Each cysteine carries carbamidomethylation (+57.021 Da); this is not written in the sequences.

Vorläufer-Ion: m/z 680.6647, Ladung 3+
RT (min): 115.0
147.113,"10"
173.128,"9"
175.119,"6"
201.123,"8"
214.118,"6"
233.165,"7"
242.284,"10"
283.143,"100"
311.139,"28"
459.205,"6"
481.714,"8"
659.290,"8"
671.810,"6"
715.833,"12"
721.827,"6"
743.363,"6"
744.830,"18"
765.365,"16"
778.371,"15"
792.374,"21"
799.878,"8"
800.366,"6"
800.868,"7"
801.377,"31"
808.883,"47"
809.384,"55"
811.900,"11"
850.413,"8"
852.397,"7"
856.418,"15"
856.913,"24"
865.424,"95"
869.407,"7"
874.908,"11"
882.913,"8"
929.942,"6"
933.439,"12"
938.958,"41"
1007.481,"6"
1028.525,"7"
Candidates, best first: {"YFLSVISNPAYFPINEK with a calcium ion in place of two protons (+37.947 Da) (unlocalised)": "less likely, 25%"}
Measured neutral mass: 2038.972 Da
Peak identities: 147.113 (y1) | 659.290 (y11++) | 715.833 (y12++) | 765.365 (y13++) | 808.883 (y14++) | 865.424 (y15++) | 938.958 (y16++) | 311.139 (b2) | 799.878 (y14-H2O++) | 800.366 (y14-NH3++) | 856.418 (y15-H2O++) | 856.913 (y15-NH3++) | 283.143 (a2) | 173.128 (LS-CO internal) | 201.123 (LS internal) | 800.868 (y14-NH3++ M+1) | 809.384 (y14++ M+1)

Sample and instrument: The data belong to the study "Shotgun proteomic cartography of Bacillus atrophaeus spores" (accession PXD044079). This sample is of Bacillus atrophaeus ATCC 9372 origin. The sample: strain: ATCC 9372; material: spores; extract: SDS-PAGE single band, trypsin digest. The protein sample was treated with trypsin for digestion. Instrument used: Q Exactive HF.